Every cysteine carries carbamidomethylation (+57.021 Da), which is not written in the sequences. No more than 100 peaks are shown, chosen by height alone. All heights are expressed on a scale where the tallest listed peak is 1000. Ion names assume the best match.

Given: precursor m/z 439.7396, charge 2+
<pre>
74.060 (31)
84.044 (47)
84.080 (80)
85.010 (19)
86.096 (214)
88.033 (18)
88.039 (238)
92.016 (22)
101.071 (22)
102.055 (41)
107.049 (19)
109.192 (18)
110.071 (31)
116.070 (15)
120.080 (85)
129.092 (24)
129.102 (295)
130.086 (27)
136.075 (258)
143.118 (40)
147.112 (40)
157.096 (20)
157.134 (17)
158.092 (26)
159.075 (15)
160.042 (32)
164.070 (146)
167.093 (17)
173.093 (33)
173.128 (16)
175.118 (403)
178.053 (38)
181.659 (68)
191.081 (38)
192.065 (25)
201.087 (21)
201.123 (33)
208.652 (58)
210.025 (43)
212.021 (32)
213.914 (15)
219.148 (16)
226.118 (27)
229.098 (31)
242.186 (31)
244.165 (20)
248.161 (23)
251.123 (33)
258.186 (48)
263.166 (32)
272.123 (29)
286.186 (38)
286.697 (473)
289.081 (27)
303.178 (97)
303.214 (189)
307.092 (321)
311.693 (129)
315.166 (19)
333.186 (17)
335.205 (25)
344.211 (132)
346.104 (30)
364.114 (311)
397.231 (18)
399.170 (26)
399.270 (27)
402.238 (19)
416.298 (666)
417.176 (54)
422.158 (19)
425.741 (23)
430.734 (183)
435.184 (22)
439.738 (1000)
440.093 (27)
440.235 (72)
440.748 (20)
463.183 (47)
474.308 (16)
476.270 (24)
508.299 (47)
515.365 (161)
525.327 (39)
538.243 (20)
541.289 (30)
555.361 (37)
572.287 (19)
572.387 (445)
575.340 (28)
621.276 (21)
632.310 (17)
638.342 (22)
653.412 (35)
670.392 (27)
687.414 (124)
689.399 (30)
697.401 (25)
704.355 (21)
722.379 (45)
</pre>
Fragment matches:
- 84.080: immonium K-NH3
- 86.096: immonium L/I
- 88.039: immonium D
- 129.102: int. GV-CO
- 136.075: immonium Y
- 157.096: int. GV
- 158.092: y1-NH3
- 164.070: a1
- 175.118: y1
- 192.065: b1
- 242.186: int. IK
- 258.186: y4++
- 272.123: int. DGV
- 286.186: y2-NH3
- 286.697: y5++
- 289.081: b2-H2O
- 303.214: y2
- 307.092: b2
- 335.205: y6-H2O++
- 344.211: y6++
- 346.104: b3-H2O
- 364.114: b3
- 399.270: y3-NH3
- 416.298: y3
- 430.734: precursor-H2O++
- 435.184: a4
- 439.738: precursor++
- 440.235: precursor++ isotope
- 463.183: b4
- 515.365: y4
- 555.361: y5-NH3
- 572.387: y5
- 670.392: y6-NH3
- 687.414: y6
- 704.355: b6
Candidates:
* [Formyl]-YDGVIKR (very likely)
Modified residues: formylation on the N-terminus
Intensity explained: 75%
Protein: Lipoamide acyltransferase component of branched-chain alpha-keto acid dehydrogenase complex, mitochondrial (Dbt, P53395)
Protein's organism: Mus musculus
Measured neutral mass: 877.465 Da

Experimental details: Organism of origin: Mus musculus. The sample: material: keratinocytes; genotype: Cre-inducible TurboID-MAP3K1 transgenic. The protein sample was treated with trypsin for digestion. Instrument: Orbitrap Eclipse; fragmentation: HCD.